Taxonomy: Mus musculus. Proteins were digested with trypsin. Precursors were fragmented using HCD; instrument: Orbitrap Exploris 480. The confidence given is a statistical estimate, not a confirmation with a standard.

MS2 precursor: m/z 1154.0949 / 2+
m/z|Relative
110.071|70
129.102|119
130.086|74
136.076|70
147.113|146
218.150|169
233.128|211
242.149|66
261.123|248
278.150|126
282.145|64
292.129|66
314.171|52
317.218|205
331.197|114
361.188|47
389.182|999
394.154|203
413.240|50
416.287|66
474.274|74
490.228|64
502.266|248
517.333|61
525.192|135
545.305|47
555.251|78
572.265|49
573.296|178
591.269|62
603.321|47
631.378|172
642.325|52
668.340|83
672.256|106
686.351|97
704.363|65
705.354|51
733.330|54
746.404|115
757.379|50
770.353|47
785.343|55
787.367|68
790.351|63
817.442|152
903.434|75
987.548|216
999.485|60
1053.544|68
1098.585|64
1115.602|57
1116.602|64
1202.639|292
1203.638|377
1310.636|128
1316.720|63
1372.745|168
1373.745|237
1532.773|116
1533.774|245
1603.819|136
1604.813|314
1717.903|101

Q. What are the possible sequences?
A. TTPYQIAC[Carbamidomethyl]GISQGLADNTVVAK (confidence 90%)

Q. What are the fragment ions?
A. y1-H2O = 129.102, y1-NH3 = 130.086, imm Y = 136.076, y1 = 147.113, y2 = 218.150, int(GLA) = 242.149, b3-H2O = 282.145, y3 = 317.218, int(PYQ) = 389.182, y4 = 416.287, int(TPYQ) = 490.228, int(PYQI) = 502.266, y5 = 517.333, y6 = 631.378, b6-H2O = 686.351, b6 = 704.363, int(PYQIAC[Carbamidomethyl]) = 733.330, y7 = 746.404, y8 = 817.442, y10 = 987.548, y11-NH3 = 1098.585, y11 = 1115.602, y11 M+1 = 1116.602, y12 = 1202.639, y12 M+1 = 1203.638, y14 = 1372.745, y14 M+1 = 1373.745, y15 = 1532.773, y16 = 1603.819

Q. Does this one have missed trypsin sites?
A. None present.

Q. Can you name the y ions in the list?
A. y1, y2, y3, y4, y5, y6, y7, y8, y10, y11, y12, y14, y15 and y16.